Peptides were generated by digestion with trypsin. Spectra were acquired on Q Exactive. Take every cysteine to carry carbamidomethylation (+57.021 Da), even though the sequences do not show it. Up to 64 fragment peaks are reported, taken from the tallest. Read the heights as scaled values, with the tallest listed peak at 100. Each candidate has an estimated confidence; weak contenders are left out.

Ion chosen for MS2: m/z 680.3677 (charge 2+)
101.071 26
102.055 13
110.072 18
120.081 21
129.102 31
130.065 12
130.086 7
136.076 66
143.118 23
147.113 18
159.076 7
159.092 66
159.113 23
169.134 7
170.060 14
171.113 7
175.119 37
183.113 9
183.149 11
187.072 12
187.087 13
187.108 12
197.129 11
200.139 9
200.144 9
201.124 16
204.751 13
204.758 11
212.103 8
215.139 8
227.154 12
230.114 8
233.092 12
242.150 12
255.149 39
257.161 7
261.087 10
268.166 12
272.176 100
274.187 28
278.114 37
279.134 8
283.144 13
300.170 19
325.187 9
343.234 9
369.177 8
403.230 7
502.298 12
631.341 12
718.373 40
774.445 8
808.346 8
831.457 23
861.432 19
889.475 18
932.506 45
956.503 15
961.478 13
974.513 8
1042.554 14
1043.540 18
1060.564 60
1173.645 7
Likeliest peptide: WIQTLSEVEVR (prob. 99%)
PTMs: none | Error: +1.1 ppm | Matched intensity: 50% | Backbone bonds with an ion: 10 of 10 | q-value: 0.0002 | Neutral mass: 1358.721 Da | Order taken from the database: none
Fragment assignments: 175.119 y(1) | 274.187 y(2) | 403.230 y(3) | 502.298 y(4) | 631.341 y(5) | 718.373 y(6) | 831.457 y(7) | 932.506 y(8) | 1060.564 y(9) | 1173.645 y(10) | 300.170 b(2) | 257.161 y(2)-NH3 | 1042.554 y(9)-H2O | 1043.540 y(9)-NH3 | 272.176 a(2) | 183.113 internal LS-H2O | 197.129 internal TL-H2O | 201.124 internal LS | 212.103 internal QT-H2O | 215.139 internal TL | 230.114 internal QT | 242.150 internal IQ | 101.071 Imm-Q | 102.055 Imm-E | 159.092 Imm-W